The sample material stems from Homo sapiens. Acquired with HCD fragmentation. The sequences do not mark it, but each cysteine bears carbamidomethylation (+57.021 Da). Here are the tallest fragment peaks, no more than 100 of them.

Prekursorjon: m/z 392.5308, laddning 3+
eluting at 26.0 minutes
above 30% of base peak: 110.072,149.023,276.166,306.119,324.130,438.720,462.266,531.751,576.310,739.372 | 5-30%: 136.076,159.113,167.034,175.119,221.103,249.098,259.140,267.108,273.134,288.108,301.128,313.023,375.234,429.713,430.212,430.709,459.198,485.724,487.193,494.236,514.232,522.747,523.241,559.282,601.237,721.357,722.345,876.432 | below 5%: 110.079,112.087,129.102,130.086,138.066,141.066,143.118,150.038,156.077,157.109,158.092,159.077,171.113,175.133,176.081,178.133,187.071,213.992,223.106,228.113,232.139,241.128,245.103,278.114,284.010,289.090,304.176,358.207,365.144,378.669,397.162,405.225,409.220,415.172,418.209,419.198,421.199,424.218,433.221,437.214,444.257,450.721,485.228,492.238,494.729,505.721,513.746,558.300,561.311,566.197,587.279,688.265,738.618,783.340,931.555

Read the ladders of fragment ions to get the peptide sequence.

The precursor's neutral mass is 1174.571 Da, given m/z 392.5308 and charge 3+.

y series, reading in from the C-terminus, initial value water plus a proton (19.018):
y1 175.119: +156.101 = R
y2 276.166: +101.047 = T
y3 375.234: +99.068 = V
y4 462.266: +87.032 = S
y5 576.310: +114.044 = N
y6 739.372: +163.062 = Y
y7 876.432: +137.060 = H
Last y ion to MH+: 299.15 = a mass that would fit L/I + W

Beginning at a proton (1.007), read the b ions from the N-terminus:
b2 171.113: +170.106 = a mass that would fit A + V, or G + L/I
b4 437.214: +266.101 = a mass that would fit E + H

Given the precursor mass, the b ion at 171.113 and the y ion at 876.432 break bonds that are 129.04 apart: E

Combined: [gap 170.106]EHYNSVTR. These steps give only the mass of each gap.

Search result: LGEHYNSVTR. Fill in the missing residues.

Gap 170.106 -> LG (170.106)
Its calculated mass is 1174.573 Da, and the precursor gives 1174.571.

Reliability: 0.99
What each peak is:
  175.119 y1
  276.166 y2
  375.234 y3
  462.266 y4
  576.310 y5
  739.372 y6
  876.432 y7
  438.720 y7++
  531.751 y9++
  171.113 b2
  437.214 b4
  157.109 y1-H2O
  158.092 y1-NH3
  259.140 y2-NH3
  358.207 y3-NH3
  444.257 y4-H2O
  558.300 y5-H2O
  559.282 y5-NH3
  721.357 y6-H2O
  722.345 y6-NH3
  429.713 y7-H2O++
  494.236 y8-H2O++
  494.729 y8-NH3++
  522.747 y9-H2O++
  523.241 y9-NH3++
  783.340 b7-H2O
  143.118 a2
  409.220 a4
  159.077 GE-CO internal
  187.071 GE internal
  249.098 EH-H2O internal
  267.108 EH internal
  273.134 HY-CO internal
  278.114 YN internal
  301.128 HY internal
  306.119 GEH-H2O internal
  324.130 GEH internal
  365.144 YNS internal
  415.172 HYN internal
  487.193 GEHY internal
  110.072 immonium H
  112.087 immonium R-NH3
  136.076 immonium Y